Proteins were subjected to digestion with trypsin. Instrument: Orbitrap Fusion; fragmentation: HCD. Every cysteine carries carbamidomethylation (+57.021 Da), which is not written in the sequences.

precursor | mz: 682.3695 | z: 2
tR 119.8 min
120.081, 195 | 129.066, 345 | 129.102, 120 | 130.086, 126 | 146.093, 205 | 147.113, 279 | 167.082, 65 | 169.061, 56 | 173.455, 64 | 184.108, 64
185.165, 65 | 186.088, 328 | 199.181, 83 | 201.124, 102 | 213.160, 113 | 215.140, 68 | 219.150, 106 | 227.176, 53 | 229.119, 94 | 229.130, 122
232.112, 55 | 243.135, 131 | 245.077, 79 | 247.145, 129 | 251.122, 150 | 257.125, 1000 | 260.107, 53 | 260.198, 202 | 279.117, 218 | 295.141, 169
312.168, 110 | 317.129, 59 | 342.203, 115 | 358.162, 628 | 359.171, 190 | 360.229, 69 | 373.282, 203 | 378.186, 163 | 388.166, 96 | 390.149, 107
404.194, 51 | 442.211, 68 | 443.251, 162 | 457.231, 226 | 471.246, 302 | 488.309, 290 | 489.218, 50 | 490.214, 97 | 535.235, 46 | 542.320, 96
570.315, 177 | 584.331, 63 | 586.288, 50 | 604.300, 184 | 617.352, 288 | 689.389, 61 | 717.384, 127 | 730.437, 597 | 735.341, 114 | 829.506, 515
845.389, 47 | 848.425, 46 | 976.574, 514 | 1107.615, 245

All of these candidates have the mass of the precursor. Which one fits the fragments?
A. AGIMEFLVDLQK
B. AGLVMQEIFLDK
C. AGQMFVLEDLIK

C, i.e. AGQMFVLEDLIK.

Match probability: 0.99
Fragment annotation: imm(F) = 120.081, b2 = 129.066, y1-H2O = 129.102, y1-NH3 = 130.086, y1 = 147.113, int. VL-CO = 185.165, int. GQ = 186.088, int. LI-CO = 199.181, int. DL-CO = 201.124, int. VL = 213.160, int. LE-CO = 215.140, int. FV-CO = 219.150, int. LI = 227.176, int. DL = 229.119, a3 = 229.130, int. QM-CO = 232.112, int. LE = 243.135, int. ED = 245.077, int. FV = 247.145, int. MF-CO = 251.122, b3 = 257.125, int. QM = 260.107, y2 = 260.198, int. MF = 279.117, int. GQM = 317.129, int. VLE = 342.203, int. LED = 358.162, int. FVL = 360.229, y3 = 373.282, int. MFV = 378.186, b4 = 388.166, int. VLED = 457.231, int. LEDL = 471.246, y4 = 488.309, b5 = 535.235, y5 = 617.352, y6 = 730.437, y7 = 829.506, y8 = 976.574, y9 = 1107.615